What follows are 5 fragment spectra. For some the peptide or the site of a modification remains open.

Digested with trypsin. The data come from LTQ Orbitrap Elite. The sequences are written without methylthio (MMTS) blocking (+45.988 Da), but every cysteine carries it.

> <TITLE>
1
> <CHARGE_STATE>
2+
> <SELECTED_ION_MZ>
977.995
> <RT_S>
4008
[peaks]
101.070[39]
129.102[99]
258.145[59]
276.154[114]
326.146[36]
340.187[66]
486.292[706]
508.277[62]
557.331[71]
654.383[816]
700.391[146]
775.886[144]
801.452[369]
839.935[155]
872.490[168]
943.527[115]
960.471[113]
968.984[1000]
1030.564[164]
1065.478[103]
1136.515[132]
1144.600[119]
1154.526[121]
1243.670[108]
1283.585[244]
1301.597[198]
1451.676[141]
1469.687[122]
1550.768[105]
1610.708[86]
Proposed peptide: EFKCRVNSAAFPAPIEK at M+2
Confidence: very strong
Assigned peaks:
- 276.154: y2
- 486.292: y4
- 557.331: y5
- 654.383: y6
- 801.452: y7
- 872.490: y8
- 943.527: y9
- 1030.564: y10
- 1144.600: y11
- 1243.670: y12
- 700.391: y13++
- 129.102: y1-H2O
- 258.145: y2-H2O
- 340.187: internal-PIE
- 508.277: internal-PAPIE

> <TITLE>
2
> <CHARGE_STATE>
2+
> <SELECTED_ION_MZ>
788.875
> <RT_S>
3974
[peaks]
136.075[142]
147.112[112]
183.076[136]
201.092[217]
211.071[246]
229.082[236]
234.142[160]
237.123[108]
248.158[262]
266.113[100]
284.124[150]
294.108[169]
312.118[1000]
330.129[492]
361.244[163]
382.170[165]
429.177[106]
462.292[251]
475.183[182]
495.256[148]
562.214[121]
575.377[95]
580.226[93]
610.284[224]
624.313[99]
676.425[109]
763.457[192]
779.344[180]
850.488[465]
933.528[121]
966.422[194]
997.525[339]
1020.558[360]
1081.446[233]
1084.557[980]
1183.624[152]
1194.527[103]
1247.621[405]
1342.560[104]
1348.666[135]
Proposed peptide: [+26.0157]-DSTYSM[+15.9949]SSTLTLTK
Confidence: strong
Assigned peaks:
- 147.112: y1
- 248.158: y2
- 361.244: y3
- 462.292: y4
- 575.377: y5
- 676.425: y6
- 763.457: y7
- 850.488: y8
- 997.525: y9
- 1084.557: y10
- 1247.621: y11
- 624.313: y11++
- 1348.666: y12
- 229.082: b2
- 330.129: b3
- 580.226: b5
- 933.528: y9-CH4SO
- 1020.558: y10-CH4SO
- 1183.624: y11-CH4SO
- 211.071: b2-H2O
- 312.118: b3-H2O
- 475.183: b4-H2O
- 562.214: b5-H2O
- 136.075: immonium Y

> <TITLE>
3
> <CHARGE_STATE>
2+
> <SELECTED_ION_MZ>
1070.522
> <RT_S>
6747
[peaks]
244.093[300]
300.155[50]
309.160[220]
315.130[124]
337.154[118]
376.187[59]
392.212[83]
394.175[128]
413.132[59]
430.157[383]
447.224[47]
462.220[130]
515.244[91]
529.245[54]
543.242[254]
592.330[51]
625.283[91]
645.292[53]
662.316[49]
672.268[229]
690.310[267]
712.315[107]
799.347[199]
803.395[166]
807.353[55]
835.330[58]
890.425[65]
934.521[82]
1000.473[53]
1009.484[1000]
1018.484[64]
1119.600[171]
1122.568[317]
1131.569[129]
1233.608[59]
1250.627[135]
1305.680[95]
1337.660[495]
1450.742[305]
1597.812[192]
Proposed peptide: unidentified

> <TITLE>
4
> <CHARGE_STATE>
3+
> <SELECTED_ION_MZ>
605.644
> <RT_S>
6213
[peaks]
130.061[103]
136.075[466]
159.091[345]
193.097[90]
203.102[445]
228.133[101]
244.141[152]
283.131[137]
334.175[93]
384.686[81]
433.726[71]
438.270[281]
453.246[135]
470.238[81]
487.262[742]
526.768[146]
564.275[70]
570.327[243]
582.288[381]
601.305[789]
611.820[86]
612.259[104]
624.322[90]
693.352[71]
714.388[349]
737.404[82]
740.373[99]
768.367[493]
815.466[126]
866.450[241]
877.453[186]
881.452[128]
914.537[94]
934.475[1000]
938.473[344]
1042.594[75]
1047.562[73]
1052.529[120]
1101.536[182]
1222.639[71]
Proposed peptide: QRPGQGLEWIGYINPS
Confidence: strong
Assigned peaks:
- 203.102: y2
- 624.322: b6
- 737.404: b7
- 866.450: b8
- 433.726: b8++
- 1052.529: b9
- 526.768: b9++
- 1222.639: b11
- 611.820: b11++
- 693.352: b12++
- 334.175: internal-IGY
- 453.246: internal-PGQGL
- 582.288: internal-PGQGLE
- 136.075: immonium Y
- 159.091: immonium W

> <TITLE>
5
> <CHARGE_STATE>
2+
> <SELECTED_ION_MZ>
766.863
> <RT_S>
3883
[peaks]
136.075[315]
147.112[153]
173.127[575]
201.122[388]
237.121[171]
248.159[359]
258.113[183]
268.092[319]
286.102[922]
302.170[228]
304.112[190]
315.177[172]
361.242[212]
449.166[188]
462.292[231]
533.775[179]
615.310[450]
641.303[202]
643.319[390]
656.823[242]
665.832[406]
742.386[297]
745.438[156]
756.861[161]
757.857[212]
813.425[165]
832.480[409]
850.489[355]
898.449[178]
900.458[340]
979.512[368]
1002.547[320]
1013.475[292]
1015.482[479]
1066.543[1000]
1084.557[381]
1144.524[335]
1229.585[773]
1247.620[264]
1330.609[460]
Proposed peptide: unassigned